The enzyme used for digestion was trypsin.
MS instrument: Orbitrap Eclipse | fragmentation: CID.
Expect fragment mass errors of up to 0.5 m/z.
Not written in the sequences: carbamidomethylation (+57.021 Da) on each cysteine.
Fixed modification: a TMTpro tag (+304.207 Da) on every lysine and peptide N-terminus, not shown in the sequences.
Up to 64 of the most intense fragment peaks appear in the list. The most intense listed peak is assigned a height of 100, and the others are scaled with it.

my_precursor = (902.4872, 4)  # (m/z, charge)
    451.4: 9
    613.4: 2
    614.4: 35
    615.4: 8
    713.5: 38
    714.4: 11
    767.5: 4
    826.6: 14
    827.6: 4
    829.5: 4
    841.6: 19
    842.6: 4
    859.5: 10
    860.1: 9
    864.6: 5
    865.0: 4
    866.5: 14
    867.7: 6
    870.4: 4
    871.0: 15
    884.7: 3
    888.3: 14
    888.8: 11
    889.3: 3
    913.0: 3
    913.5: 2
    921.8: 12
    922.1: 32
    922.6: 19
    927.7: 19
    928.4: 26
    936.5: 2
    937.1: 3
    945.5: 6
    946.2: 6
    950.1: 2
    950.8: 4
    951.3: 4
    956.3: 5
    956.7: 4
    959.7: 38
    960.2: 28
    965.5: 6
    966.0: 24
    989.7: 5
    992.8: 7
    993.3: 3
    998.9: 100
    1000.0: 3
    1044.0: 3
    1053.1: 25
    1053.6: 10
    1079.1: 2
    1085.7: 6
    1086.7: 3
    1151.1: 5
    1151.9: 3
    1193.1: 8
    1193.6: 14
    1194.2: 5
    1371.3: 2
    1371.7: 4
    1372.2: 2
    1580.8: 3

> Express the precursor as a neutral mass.
M = (m/z − 1.00728) × 4 = 3605.920 Da.

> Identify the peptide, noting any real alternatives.
- VSYLVPSAQDSEHPSVSSPIHSATIVYK: 0.99

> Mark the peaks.
  451.4 y1
  614.4 y2
  615.4 y2 isotope
  713.5 y3
  714.4 y3 isotope
  767.5 b4
  826.6 y4
  827.6 y4 isotope
  841.6 b21+++
  859.5 b13++
  866.5 b5
  867.7 b5 isotope
  888.3 y14-H2O++ or b23-H2O+++
  927.7 y5
  998.9 b26+++
  1053.1 b27+++
  1085.7 y7
  1086.7 y7 isotope
  1193.1 b20++
  1371.3 y23++
  1580.8 b12

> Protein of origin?
phospholipase C (KY5_5660, A0A291QGJ5), residues 337 to 364.